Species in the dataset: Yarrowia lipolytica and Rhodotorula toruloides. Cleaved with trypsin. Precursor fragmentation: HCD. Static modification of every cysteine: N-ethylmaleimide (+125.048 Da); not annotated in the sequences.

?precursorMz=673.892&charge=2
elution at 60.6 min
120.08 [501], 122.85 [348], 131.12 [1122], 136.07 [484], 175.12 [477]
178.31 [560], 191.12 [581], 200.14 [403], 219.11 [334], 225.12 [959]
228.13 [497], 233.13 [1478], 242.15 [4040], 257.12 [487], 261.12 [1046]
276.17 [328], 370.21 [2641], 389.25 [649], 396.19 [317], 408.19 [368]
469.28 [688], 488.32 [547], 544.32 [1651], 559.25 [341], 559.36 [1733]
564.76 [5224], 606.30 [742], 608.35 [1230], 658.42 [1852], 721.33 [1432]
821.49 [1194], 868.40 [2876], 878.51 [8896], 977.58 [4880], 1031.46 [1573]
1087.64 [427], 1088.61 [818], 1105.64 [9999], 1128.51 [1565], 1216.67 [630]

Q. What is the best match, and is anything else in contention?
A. {"IQQVGYVAVLTR": 0.99}

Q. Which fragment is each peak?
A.
y1: 175.12
y2: 276.17
y3: 389.25
y4: 488.32
y5: 559.36
y6: 658.42
y7: 821.49
y8: 878.51
y9: 977.58
y10: 1105.64
b2: 242.15
b3: 370.21
b4: 469.28
y10-NH3: 1088.61
y10-H2O^2: 544.32
y11-NH3: 1216.67
y11-H2O^2: 608.35
b2-NH3: 225.12
internal QV-CO: 200.14
internal QV: 228.13
internal QQ: 257.12
Imm-Y: 136.07

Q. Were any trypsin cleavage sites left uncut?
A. None.

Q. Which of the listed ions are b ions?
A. b2, b3 and b4.